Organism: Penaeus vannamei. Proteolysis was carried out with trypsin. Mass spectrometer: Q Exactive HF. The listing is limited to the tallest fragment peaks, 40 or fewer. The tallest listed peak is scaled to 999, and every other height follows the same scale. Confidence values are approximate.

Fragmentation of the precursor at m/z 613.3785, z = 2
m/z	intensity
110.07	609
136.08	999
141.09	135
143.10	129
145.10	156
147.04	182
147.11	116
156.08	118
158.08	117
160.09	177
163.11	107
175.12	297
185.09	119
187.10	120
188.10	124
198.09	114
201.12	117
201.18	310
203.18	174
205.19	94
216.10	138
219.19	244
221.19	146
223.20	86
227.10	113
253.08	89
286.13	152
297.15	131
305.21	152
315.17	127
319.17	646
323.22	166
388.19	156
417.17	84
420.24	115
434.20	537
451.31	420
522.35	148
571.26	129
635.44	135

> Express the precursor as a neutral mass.
1224.742 Da = 2 × (m/z − 1.00728).

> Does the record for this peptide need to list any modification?
Yes, this peptide carries an iTRAQ 8-plex tag on K8.

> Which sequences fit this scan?
NTVYILAK[iTRAQ8plex] (confident, 99%)

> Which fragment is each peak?
| m/z | ion |
|---|---|
| 451.31 | y1 +K[iTRAQ8plex] |
| 522.35 | y2 +A |
| 635.44 | y3 +L |
| 216.10 | b2 +NT |
| 315.17 | b3 +V |
| 198.09 | b2-18 |
| 297.15 | b3-18 |
| 188.10 | a2 |
| 136.08 | imm Y |

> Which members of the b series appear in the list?
b2 and b3.

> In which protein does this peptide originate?
Uricase (C7M84_018753, A0A3R7QCL2), residues 64 to 71.